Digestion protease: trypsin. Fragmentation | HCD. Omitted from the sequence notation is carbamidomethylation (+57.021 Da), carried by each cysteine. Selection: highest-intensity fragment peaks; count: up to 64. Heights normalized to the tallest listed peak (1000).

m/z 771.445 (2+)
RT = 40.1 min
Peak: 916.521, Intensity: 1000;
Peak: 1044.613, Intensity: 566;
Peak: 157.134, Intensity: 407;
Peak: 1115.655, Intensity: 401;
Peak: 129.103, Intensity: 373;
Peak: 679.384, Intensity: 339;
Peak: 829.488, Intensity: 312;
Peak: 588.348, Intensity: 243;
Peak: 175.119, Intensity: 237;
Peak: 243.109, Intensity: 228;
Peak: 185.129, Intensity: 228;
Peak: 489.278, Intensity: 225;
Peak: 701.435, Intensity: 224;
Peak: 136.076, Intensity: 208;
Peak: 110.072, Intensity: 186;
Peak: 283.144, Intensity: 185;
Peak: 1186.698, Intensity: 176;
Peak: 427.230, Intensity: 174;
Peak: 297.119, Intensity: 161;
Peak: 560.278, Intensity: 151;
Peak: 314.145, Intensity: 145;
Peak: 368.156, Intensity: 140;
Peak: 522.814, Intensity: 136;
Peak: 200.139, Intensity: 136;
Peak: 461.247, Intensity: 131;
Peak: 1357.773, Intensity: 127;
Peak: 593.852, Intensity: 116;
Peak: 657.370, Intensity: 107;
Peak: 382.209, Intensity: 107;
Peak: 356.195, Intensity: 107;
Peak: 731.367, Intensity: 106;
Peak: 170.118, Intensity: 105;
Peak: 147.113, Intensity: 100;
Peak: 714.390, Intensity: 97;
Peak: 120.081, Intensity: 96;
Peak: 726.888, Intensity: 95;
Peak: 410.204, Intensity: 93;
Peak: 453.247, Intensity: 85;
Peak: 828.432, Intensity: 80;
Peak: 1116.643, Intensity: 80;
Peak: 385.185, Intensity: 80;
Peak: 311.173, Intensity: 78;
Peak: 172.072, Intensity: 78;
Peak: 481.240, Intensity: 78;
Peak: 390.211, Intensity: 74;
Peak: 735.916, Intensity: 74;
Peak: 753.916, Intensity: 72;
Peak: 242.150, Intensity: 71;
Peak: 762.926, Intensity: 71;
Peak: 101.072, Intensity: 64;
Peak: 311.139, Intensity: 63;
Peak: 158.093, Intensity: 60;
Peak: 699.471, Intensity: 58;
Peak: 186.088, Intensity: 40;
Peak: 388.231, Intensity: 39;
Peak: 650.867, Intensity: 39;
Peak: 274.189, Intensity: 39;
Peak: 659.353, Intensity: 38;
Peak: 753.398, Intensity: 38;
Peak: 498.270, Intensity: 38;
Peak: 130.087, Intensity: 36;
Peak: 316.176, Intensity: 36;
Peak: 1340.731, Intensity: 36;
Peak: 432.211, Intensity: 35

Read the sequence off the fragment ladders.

The neutral mass is 1540.875 Da for the 2+ precursor at m/z 771.445.

y series, C-terminal end first, starting from the mass of water plus a proton (19.018):
y1 175.119: +156.101 = R
y2 274.189: +99.070 = V
y3 388.231: +114.042 = N
y4 489.278: +101.047 = T
y5 588.348: +99.070 = V
y6 701.435: +113.087 = L/I
y7 829.488: +128.053 = Q
y8 916.521: +87.033 = S
y9 1044.613: +128.092 = K
y10 1115.655: +71.042 = A
y11 1186.698: +71.043 = A
y13 1357.773: +171.075 = a gap consistent with G + N
Last y ion to whole peptide (MH+): 184.11 = a gap consistent with A + L/I

b ladder from the N-terminus, baseline proton = 1.007:
b2 185.129: +184.122 = a gap consistent with A + L/I
b3 242.150: +57.021 = G
b4 356.195: +114.045 = N
b5 427.230: +71.035 = A
b6 498.270: +71.040 = A

Result: [184.122 Da]GNAAKSQLVTNVR, incomplete where a mass is shown. Leu and Ile weigh the same, so both are written L.

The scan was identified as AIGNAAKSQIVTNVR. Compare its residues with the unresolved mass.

184.122 Da is AI, whose residues add up to 184.121.
Calculated mass 1540.869 Da; observed 1540.875 Da.

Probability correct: 0.99
Marked peaks:
m/z 101.072: Q immonium
m/z 157.134: a2
m/z 158.093: y1-NH3
m/z 172.072: GN internal
m/z 175.119: y1
m/z 185.129: b2
m/z 186.088: NA internal
m/z 200.139: AK internal
m/z 242.150: b3
m/z 243.109: GNA internal
m/z 274.189: y2
m/z 314.145: GNAA internal
m/z 356.195: b4
m/z 388.231: y3
m/z 410.204: b5-NH3
m/z 427.230: b5
m/z 481.240: b6-NH3
m/z 489.278: y4
m/z 498.270: b6
m/z 522.814: y9(2+)
m/z 588.348: y5
m/z 593.852: y11(2+)
m/z 650.867: y12(2+)
m/z 679.384: y13(2+)
m/z 701.435: y6
m/z 735.916: y14(2+)
m/z 762.926: prec-NH3(2+)
m/z 829.488: y7
m/z 916.521: y8
m/z 1044.613: y9
m/z 1115.655: y10
m/z 1186.698: y11
m/z 1340.731: y13-NH3
m/z 1357.773: y13